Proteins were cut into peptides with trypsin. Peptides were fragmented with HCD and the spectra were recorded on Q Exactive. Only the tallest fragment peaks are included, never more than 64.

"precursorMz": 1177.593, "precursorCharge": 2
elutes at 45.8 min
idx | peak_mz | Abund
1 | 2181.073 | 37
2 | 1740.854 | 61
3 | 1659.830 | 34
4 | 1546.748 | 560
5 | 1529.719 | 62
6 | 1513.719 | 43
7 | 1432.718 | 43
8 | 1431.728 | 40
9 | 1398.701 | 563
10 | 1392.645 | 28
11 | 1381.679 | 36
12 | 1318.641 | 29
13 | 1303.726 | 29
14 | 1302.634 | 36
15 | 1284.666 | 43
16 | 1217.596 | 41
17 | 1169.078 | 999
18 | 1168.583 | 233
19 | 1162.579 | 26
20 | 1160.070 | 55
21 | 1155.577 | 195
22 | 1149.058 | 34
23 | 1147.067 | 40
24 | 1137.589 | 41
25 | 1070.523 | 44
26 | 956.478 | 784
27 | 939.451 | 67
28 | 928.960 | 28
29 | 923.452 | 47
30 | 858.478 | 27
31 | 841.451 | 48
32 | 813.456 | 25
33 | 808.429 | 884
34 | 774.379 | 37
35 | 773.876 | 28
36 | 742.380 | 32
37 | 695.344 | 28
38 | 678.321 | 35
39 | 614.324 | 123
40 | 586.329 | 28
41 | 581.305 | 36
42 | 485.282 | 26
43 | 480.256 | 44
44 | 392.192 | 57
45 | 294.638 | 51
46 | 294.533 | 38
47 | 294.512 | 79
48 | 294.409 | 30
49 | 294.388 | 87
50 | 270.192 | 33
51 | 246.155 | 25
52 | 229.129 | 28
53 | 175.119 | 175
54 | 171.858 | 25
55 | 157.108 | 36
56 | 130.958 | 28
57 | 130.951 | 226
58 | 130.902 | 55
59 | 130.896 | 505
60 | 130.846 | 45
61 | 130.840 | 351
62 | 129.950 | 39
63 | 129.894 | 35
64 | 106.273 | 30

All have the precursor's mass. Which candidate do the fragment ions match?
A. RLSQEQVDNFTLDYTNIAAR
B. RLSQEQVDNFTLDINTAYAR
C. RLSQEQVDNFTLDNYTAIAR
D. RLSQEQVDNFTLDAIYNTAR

B; RLSQEQVDNFTLDINTAYAR. b and y ions matched in the spectrum: 21 for A, 25 for B, 21 for C and 21 for D.

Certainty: firm
Ion assignments: y_1 175.119, y_2 246.155, y_4 480.256, y_5 581.305, y_6 695.344, y_7 808.429, y_8 923.452, y_10 1137.589, y_11 1284.666, y_12 1398.701, y_13 1513.719, y_15 1740.854, b_2 270.192, b_4 485.282, b_5 614.324, b_6 742.380, b_7 841.451, b_8 956.478, b_9 1070.523, b_10 1217.596, b_11 1318.641, b_12 1431.728, b_13 1546.748, b_13^2 773.876, b_14 1659.830, y_1-H2O 157.108, y_2-NH3 229.129, y_3-NH3 392.192, y_6-NH3 678.321, y_12-NH3 1381.679, b_8-NH3 939.451, b_13-NH3 1529.719, b_16-H2O^2 928.960, a_5 586.329, a_7 813.456, precursor-H2O^2 1168.583, precursor-NH3^2 1169.078, b_13^2 M+1 774.379